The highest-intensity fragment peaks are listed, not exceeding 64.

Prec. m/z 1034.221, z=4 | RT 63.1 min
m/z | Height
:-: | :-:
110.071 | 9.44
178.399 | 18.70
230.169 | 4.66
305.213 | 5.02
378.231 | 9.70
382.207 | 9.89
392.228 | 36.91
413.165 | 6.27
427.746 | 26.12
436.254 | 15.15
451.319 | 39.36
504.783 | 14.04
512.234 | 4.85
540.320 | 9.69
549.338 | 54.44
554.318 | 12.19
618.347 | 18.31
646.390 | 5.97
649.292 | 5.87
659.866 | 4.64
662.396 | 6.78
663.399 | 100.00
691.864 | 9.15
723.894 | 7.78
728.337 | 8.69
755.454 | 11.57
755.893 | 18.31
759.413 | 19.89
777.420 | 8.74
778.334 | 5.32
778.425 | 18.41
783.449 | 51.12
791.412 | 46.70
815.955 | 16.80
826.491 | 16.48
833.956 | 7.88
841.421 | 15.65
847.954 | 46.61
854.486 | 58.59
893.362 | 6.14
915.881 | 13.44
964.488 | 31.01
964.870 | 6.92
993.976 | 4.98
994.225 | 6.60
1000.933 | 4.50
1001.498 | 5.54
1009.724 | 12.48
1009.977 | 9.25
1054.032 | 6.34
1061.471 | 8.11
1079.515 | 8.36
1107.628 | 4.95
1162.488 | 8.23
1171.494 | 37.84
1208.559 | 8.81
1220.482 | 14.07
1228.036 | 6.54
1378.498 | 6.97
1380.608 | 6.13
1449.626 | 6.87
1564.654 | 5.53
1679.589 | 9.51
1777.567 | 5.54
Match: [TMTpro]-MLPHAPGVQM[Oxidation]QAIPEDAVHEDS[Phospho]GDEDGEDPDK[TMTpro]
Estimated confidence: 0.99
Monoisotopic mass: 4132.8528 Da
Bonds covered: 21 of 31
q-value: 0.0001
Source protein: Histone deacetylase 2 (HDAC2, Q92769)
Location: 373-404
Measured neutral mass: 4132.855 Da
Annotation: H immonium at 110.071 | tag ion at 305.213 | int PGVQ at 382.207 | b4^2+ at 392.228 | int PEDA at 413.165 | b5^2+ at 427.746 | b1 at 436.254 | y1 at 451.319 | b7^2+ at 504.783 | int PEDAV at 512.234 | b2 at 549.338 | b8^2+ at 554.318 | b9^2+ at 618.347 | b3 at 646.390 | int PEDAVH at 649.292 | y3 at 663.399 | b10^2+ at 691.864 | a4 at 755.454 | b11^2+ at 755.893 | y4 at 778.425 | b4 at 783.449 | b12^2+ at 791.412 | a5 at 826.491 | b13^2+ at 847.954 | b5 at 854.486 | y14-H3PO4^2+ at 915.881 | y6 at 964.488 | y14^2+ at 964.870 | y16-H3PO4^2+ at 1000.933 | precursor-H3PO4^4+ at 1009.724 | precursor-H3PO4^4+ 13C at 1009.977 | b17^2+ at 1054.032 | y7 at 1079.515 | b8 at 1107.628 | y19-H3PO4^2+ at 1171.494 | y8 at 1208.559 | y19^2+ at 1220.482 | y20-H3PO4^2+ at 1228.036 | y10 at 1380.608 | y11-H3PO4 at 1449.626 | y12-H3PO4 at 1564.654

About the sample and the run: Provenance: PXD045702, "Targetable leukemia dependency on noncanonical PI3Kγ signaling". organism=Homo sapiens. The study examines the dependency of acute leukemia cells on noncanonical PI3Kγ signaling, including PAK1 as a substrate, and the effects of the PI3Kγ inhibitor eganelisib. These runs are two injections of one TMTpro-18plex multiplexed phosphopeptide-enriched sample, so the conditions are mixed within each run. The sample: extract: phosphopeptide enrichment (Fe-NTA). For digestion, trypsin was used. These are HCD spectra acquired on Orbitrap Fusion Lumos.